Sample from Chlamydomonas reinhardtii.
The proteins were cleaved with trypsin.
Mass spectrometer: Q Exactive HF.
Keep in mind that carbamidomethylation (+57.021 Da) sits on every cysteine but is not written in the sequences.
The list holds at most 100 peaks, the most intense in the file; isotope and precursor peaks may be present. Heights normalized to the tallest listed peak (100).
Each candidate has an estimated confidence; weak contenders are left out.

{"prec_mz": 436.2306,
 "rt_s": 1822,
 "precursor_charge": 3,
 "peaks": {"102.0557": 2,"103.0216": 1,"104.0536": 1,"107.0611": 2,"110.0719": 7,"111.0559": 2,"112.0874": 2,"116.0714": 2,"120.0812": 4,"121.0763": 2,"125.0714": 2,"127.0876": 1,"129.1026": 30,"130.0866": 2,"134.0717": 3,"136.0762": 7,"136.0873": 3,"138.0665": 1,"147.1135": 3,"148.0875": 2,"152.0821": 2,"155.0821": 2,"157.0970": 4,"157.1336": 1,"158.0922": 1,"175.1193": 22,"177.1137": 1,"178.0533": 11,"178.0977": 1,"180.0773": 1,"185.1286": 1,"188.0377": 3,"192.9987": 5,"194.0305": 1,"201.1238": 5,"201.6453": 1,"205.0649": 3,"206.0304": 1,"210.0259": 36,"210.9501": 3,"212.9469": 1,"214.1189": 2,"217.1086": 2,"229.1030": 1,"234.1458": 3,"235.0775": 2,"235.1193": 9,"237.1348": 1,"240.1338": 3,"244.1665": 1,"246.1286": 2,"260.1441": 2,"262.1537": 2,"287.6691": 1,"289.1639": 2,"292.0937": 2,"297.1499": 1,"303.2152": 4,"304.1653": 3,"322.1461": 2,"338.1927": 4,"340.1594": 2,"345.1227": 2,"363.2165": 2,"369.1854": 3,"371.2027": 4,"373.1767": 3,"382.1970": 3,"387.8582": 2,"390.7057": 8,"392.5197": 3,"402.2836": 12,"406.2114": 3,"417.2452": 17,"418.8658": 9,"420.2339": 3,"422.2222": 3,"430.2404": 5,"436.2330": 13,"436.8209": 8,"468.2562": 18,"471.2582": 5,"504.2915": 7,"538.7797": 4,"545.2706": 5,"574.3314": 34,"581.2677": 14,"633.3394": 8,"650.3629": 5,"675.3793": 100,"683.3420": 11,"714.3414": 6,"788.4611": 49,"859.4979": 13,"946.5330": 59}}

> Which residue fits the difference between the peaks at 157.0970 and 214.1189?
Taking the difference yields 57.0219, in agreement with glycine (G), residue mass 57.0215.

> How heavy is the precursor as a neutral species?
1305.670 Da, the result of (m/z minus 1.00728) times 3.

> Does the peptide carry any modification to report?
Yes. Modification entry: oxidation on M4.

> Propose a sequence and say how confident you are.
GVGM[+15.9949]SALTGDVKR
Match confidence: confident
Could also be: none found

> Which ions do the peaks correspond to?
175.1193: y1; 303.2152: y2; 402.2836: y3; 201.6453: y3++; 574.3314: y5; 287.6691: y5++; 675.3793: y6; 338.1927: y6++; 788.4611: y7; 859.4979: y8; 946.5330: y9; 157.0970: b2; 214.1189: b3; 158.0922: y1-NH3; 538.7797: y10-NH3++; 129.1026: a2; 436.2330: parent+++; 157.1336: internal AL-CO; 185.1286: internal AL; 205.0649: internal GM[+15.9949]; 104.0536: imm(M); 112.0874: imm(R-NH3)

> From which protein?
CRAL-TRIO domain-containing protein (CHLRE_12g527050v5, A0A2K3D4I8), residues 186 to 198.